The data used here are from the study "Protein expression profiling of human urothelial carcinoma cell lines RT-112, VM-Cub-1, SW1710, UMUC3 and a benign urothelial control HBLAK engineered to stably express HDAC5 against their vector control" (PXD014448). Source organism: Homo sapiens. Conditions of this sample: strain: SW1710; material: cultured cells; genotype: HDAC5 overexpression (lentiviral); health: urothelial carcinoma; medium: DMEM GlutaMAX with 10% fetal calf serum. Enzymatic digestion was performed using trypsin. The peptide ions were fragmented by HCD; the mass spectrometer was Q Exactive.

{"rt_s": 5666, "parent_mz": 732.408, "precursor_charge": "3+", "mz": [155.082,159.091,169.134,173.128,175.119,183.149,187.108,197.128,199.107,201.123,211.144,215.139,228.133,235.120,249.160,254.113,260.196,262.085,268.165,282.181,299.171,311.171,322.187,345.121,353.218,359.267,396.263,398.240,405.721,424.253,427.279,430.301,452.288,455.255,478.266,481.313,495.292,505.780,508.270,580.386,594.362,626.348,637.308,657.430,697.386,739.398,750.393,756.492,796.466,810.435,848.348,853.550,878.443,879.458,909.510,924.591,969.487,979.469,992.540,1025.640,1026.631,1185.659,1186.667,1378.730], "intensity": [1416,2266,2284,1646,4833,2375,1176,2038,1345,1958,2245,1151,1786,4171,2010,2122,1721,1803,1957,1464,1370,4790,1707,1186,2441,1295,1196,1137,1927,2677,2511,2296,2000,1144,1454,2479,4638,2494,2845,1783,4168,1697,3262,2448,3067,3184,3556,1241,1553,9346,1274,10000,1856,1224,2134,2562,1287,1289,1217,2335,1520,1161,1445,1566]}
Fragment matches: 260.196 is y2, 268.165 is int. APV, 282.181 is int. PLA, 299.171 is int. NIA, 311.171 is int. PVN, 353.218 is int. PLAA, 359.267 is y3, 398.240 is int. VNIA, 405.721 is b8^2, 424.253 is int. PVNI, 427.279 is y8^2, 430.301 is y4, 452.288 is int. PLAAV, 455.255 is b9^2, 495.292 is int. PVNIA, 505.780 is b10^2, 594.362 is int. PVNIAV, 657.430 is y6, 739.398 is b7, 756.492 is y7, 810.435 is b8, 853.550 is y8, 909.510 is b9, 924.591 is y9, 992.540 is b10-18, 1025.640 is y10, 1185.659 is y11, 1186.667 is y11 M+1
Ranking:
* [Acetyl]-ASEKPLAAVTC[Carbamidomethyl]TAPVNIAVIK: very strong, 99%
Modifications: acetylation on the N-terminus and carbamidomethylation on C11
Formula: C97H167N25O30S
Calculated monoisotopic mass: 2194.2031 Da
Explained intensity: 52%
Backbone bonds with an ion: 12 of 20
Protein: Diphosphomevalonate decarboxylase (MVD, P53602)
Location: 2-22
Organism: Homo sapiens
Observed mass: 2194.202 Da
Order not shown by the fragments: A1-A7, N16-I17, I20-K21